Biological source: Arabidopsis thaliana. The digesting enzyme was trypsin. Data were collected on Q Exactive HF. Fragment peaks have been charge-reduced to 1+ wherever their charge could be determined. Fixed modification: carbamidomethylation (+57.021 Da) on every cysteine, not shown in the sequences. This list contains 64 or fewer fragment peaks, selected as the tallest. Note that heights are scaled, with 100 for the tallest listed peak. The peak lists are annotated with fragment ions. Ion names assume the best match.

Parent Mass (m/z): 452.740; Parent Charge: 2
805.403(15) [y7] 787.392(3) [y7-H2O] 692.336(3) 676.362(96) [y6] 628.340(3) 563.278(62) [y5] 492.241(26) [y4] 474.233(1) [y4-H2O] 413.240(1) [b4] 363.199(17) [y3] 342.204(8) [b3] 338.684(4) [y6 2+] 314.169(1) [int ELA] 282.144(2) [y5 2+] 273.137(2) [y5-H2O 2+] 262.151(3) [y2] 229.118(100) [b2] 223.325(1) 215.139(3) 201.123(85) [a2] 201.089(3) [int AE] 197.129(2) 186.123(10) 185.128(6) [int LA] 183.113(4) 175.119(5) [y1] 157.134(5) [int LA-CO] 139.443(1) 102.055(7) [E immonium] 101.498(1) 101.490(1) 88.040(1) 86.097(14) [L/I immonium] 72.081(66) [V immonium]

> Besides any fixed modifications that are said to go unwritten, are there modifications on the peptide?
No.

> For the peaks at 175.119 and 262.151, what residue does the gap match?
The distance between the peaks is 87.032, which fits the residue mass of serine (S), 87.032.

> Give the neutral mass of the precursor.
Taking the proton mass 1.00728 off the m/z and then multiplying by 2 gives 903.465 Da.

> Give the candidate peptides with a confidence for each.
  VELAETSR: firm, 99%

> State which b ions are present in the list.
b2, b3 and b4.